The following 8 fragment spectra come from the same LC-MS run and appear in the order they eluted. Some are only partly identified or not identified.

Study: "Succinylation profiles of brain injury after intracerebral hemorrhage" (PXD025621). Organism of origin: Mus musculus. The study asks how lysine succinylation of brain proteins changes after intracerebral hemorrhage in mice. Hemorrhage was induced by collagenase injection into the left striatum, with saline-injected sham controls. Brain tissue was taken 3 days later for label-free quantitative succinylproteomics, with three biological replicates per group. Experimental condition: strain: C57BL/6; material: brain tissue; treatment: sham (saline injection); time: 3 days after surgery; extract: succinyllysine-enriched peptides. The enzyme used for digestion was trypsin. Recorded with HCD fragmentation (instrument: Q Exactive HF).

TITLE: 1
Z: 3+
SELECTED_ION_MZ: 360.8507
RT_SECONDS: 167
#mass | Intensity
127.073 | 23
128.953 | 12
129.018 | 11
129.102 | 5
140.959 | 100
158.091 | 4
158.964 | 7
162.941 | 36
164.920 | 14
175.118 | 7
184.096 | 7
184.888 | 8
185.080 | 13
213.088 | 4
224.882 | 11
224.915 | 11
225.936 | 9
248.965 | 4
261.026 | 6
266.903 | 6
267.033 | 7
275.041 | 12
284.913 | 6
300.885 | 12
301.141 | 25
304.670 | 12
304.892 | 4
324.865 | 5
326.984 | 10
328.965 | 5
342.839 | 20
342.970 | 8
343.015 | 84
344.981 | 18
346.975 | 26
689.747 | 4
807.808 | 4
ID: unidentified

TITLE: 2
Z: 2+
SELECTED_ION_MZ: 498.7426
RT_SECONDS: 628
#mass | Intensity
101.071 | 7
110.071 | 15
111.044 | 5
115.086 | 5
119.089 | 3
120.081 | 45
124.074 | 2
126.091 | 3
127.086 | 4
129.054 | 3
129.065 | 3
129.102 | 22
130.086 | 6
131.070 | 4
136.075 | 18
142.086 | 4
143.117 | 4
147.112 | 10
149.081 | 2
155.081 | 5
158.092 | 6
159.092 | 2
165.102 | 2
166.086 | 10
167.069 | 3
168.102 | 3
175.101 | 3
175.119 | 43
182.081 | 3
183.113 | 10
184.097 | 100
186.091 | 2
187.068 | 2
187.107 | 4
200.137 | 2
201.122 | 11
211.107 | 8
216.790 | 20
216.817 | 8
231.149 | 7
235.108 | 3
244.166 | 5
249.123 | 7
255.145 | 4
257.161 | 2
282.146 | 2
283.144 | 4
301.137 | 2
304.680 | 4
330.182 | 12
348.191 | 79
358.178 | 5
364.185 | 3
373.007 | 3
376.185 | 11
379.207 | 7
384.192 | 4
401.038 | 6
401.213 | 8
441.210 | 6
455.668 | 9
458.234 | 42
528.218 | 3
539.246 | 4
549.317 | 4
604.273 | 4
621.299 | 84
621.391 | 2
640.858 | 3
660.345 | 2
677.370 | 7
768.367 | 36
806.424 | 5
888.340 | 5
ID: K(succ)FYGPER
Certainty: 0.80
Fragment assignments: 120.08 = Imm-F, 127.09 = internal-GP-CO, 136.08 = Imm-Y, 155.08 = internal-GP, 158.09 = y1-NH3, 175.12 = y1, 201.12 = a1, 348.19 = a2, 358.18 = b2-H2O, 376.19 = b2, 384.19 = y3-NH3, 401.21 = y3, 441.21 = y4-NH3, 458.23 = y4, 539.25 = b3, 604.27 = y5-NH3, 621.30 = y5, 768.37 = y6

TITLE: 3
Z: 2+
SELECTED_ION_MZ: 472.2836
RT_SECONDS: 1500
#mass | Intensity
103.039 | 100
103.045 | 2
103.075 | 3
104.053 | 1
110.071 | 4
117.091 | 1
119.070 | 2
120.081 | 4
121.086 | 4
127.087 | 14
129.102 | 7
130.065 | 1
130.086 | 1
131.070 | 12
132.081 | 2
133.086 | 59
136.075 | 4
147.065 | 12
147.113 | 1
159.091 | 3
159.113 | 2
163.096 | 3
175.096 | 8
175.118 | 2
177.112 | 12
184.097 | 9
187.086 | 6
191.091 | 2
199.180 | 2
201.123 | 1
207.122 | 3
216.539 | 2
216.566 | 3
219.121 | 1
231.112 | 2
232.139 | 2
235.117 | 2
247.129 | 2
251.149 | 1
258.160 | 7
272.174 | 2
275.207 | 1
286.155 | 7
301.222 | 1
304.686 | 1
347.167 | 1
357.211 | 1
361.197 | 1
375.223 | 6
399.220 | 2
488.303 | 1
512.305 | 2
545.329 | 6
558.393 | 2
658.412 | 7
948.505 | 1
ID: VWIGIK(succ)K
Certainty: 0.90
Modified residues: succinylation on K6
Error: -1.3 ppm
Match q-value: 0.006
Protein match: Vesicle-fusing ATPase (Nsf, P46460)
Stretches of unproven order: V1-W2
Fragment assignments: 129.10 = y1-H2O, 130.09 = y1-NH3, 147.11 = y1, 159.09 = Imm-W, 258.16 = a2, 286.16 = b2, 357.21 = y2-H2O, 375.22 = y2, 488.30 = y3, 545.33 = y4, 658.41 = y5

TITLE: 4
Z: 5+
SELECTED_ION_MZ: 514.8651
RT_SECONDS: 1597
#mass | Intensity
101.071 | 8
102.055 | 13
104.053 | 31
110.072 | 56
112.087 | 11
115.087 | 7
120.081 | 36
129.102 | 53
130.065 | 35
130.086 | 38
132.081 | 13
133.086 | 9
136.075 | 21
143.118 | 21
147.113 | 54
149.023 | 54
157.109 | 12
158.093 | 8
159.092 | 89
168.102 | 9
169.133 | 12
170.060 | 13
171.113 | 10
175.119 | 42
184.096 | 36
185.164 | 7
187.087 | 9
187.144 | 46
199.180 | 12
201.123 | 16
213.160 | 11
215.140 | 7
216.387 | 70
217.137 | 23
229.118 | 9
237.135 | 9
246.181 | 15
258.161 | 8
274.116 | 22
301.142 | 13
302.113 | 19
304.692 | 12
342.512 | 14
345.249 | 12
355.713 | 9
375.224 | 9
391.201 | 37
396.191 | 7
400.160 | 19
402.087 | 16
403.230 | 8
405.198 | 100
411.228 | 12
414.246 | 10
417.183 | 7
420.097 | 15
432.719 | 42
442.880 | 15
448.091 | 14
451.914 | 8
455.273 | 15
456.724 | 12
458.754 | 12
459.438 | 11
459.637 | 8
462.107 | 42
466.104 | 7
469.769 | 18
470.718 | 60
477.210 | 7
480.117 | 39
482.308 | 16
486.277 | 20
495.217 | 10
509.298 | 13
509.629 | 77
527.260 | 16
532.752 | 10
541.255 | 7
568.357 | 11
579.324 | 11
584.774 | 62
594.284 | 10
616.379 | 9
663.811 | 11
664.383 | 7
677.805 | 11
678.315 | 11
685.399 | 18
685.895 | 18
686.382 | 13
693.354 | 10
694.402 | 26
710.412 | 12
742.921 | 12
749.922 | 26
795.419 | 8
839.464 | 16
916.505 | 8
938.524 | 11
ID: unknown

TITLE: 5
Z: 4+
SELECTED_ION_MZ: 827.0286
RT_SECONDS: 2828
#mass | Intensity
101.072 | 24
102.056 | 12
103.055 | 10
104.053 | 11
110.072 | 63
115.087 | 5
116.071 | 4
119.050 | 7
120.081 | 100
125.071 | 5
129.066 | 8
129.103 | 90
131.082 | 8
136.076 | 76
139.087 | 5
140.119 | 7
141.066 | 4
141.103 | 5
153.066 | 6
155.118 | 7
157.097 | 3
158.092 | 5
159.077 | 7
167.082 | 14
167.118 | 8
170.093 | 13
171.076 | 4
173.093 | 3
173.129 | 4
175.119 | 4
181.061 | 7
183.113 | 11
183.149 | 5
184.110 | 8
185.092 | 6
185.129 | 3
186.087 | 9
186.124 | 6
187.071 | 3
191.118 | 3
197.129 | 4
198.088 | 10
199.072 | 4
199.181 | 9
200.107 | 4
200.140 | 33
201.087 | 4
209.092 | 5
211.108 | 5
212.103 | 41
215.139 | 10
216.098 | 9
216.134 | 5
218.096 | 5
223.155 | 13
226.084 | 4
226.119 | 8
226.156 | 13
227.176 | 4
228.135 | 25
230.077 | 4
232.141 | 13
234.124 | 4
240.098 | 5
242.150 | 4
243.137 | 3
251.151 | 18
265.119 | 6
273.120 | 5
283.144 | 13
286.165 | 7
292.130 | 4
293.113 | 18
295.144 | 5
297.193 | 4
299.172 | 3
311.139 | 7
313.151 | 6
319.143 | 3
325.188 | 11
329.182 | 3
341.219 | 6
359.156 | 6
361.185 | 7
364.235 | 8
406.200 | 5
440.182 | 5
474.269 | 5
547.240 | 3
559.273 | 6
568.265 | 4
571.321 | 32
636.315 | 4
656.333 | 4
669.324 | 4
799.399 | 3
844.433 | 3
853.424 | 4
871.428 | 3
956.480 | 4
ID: no reliable match

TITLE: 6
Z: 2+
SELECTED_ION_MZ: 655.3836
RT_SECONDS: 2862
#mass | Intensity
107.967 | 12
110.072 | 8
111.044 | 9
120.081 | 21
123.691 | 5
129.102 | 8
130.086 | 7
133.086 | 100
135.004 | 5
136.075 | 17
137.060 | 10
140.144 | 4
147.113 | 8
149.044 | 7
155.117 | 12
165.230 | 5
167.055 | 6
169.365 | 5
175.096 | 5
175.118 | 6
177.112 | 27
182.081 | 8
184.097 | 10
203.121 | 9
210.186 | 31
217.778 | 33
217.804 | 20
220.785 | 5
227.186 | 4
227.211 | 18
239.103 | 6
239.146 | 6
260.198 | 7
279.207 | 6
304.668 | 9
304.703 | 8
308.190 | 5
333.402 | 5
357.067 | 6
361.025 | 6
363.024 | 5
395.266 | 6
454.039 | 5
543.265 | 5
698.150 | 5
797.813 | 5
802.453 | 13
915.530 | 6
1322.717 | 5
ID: unidentified

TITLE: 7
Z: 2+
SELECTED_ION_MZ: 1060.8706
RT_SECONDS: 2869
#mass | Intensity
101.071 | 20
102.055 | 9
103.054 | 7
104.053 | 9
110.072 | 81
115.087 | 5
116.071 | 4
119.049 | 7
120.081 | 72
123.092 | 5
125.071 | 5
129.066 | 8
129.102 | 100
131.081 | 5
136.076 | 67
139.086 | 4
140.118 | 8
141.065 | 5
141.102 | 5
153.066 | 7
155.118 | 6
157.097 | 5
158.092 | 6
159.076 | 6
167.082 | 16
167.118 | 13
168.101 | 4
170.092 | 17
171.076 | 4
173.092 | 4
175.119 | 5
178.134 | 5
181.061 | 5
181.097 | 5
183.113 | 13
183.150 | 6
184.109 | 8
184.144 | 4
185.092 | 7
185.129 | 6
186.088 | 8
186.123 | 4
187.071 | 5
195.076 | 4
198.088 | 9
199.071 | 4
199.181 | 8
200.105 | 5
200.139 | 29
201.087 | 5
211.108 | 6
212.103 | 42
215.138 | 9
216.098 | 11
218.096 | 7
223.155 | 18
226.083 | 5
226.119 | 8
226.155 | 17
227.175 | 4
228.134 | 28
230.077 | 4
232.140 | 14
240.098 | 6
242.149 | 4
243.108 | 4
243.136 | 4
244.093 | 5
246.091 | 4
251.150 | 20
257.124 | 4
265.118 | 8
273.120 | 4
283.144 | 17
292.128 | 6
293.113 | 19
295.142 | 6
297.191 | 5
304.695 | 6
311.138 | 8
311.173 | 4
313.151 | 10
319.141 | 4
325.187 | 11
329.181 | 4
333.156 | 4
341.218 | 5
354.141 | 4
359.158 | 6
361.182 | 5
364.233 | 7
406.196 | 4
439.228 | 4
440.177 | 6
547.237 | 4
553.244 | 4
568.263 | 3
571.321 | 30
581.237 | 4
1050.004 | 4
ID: unknown

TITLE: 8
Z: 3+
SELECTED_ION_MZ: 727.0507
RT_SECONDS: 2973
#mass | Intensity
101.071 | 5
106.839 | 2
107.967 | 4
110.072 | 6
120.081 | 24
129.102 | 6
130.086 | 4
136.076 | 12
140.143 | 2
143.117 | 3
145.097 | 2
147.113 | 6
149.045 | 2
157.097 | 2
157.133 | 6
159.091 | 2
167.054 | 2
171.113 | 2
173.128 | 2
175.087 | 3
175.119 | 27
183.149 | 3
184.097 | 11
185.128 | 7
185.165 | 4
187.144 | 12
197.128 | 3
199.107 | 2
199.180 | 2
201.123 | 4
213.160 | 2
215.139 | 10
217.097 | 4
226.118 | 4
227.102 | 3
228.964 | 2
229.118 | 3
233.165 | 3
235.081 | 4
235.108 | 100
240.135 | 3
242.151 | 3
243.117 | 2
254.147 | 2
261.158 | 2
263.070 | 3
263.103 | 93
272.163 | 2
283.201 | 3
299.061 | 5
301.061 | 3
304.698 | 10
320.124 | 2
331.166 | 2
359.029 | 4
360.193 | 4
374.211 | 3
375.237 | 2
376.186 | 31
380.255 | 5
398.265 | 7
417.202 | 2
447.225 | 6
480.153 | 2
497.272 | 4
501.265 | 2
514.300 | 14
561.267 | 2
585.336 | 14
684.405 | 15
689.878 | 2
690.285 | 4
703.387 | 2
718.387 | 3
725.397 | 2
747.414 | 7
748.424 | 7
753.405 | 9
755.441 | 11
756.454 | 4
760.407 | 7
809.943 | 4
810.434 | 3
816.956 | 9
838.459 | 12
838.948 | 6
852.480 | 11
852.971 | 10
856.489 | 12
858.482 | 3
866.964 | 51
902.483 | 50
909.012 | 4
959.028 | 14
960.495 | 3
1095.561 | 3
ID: unknown